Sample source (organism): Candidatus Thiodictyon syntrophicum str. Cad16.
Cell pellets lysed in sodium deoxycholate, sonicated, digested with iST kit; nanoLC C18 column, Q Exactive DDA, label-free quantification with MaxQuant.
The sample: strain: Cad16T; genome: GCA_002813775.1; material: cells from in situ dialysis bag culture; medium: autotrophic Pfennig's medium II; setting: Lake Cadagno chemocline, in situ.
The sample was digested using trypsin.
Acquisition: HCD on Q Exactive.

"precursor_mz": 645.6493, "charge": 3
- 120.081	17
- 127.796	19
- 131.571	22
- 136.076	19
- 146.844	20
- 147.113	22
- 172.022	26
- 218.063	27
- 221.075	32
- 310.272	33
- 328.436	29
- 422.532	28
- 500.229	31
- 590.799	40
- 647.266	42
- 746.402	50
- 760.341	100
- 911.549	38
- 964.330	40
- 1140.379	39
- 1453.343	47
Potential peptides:
  RPMDM(ox)LQATEDATGAALK (0.80)
  RPM(ox)DMLQATEDATGAALK (0.05)
From protein: Heterodisulfide reductase (THSYN_16435, A0A2K8U9W9) | Protein positions: 499-516 | Taxon: Candidatus Thiodictyon
Matched peaks, assuming the first: 147.113: y1, 500.229: b4, 647.266: b5, 746.402: y8, 760.341: b6